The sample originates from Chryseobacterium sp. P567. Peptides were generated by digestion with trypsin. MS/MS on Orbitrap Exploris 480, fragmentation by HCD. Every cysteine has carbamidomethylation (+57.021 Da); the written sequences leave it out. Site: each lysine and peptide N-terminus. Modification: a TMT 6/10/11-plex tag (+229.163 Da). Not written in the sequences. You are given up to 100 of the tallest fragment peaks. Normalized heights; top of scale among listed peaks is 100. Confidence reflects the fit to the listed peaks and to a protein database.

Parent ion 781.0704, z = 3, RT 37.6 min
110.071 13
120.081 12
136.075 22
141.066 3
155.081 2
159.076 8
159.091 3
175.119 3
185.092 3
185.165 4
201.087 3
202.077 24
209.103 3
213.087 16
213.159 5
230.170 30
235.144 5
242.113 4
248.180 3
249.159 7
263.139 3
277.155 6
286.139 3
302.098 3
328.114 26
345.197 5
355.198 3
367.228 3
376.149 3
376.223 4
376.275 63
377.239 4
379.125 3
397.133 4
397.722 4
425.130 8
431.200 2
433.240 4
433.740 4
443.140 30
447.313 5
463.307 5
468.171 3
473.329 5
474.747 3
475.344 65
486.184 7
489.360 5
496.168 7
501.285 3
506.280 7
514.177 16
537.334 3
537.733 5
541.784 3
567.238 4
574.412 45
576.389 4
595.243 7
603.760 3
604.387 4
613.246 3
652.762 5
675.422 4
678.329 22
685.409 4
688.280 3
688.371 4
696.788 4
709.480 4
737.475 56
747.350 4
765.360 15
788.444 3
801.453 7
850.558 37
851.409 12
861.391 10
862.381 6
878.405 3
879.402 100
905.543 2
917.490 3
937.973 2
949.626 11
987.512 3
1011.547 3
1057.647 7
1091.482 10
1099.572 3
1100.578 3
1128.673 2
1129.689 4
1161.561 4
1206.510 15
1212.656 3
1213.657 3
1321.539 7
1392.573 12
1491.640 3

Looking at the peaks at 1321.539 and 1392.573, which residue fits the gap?
Difference 71.034, in line with alanine (A) (residue mass 71.037).

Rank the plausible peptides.
#1 FEGDSNPDDN[Deamidated]AVLYVVK (99%)

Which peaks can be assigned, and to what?
- 376.275: y1
- 475.344: y2
- 574.412: y3
- 737.475: y4
- 850.558: y5
- 949.626: y6
- 377.239: b1
- 506.280: b2
- 678.329: b4
- 765.360: b5
- 879.402: b6
- 1091.482: b8
- 1206.510: b9
- 1321.539: b10
- 1392.573: b11
- 1491.640: b12
- 747.350: b5-H2O
- 861.391: b6-H2O
- 862.381: b6-NH3
- 851.409: a6
- 185.092: internal PD-CO
- 185.165: internal VL-CO
- 213.087: internal PD
- 213.159: internal VL
- 235.144: internal YV-CO
- 249.159: internal LY-CO
- 263.139: internal YV
- 277.155: internal LY
- 286.139: internal N[Deamidated]AV
- 302.098: internal EGD
- 328.114: internal PDD
- 376.223: internal VLY
- 443.140: internal PDDN[Deamidated]
- 514.177: internal PDDN[Deamidated]A
- 613.246: internal PDDN[Deamidated]AV
- 120.081: imm F
- 136.075: imm Y
- 230.170: intact tag

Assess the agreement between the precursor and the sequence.
A theoretical m/z of 781.0703 puts the error at +0.1 ppm.

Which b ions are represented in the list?
b1, b2, b4, b5, b6, b8, b9, b10, b11 and b12.

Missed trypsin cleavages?
None present.